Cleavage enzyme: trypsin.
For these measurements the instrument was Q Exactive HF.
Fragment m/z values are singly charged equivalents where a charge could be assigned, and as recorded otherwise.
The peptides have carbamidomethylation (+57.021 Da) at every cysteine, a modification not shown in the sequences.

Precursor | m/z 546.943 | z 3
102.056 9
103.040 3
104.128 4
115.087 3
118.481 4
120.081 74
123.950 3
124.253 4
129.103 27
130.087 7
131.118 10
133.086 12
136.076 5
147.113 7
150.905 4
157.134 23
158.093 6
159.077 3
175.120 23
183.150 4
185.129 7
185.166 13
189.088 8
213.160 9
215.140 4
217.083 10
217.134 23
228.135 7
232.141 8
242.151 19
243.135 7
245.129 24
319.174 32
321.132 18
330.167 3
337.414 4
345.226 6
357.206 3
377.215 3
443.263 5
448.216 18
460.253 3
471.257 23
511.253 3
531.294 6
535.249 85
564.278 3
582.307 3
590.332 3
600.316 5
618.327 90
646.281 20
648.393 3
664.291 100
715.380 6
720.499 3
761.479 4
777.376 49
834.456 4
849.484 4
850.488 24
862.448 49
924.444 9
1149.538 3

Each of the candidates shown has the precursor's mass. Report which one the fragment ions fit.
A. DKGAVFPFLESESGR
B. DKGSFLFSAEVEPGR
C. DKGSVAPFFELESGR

DKGAVFPFLESESGR, labeled A. The matched b and y ions number 13 for A, 3 for B and 4 for C.

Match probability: 0.98
Assigned peaks: 102.056 immonium E, 120.081 immonium F, 158.093 y1-17, 175.120 y1, 189.088 int. ES-28, 215.140 int. LE-28, 217.083 int. ES, 217.134 int. FP-28, 228.135 int. GAV, 232.141 y2, 243.135 int. LE, 245.129 int. FP, 319.174 y3, 330.167 int. LES, 443.263 a5, 448.216 y4, 471.257 b5, 511.253 y9^2, 535.249 y5, 590.332 a6, 600.316 b6-18, 618.327 b6, 646.281 y6-18, 664.291 y6, 715.380 b7, 777.376 y7, 834.456 a8, 862.448 b8, 924.444 y8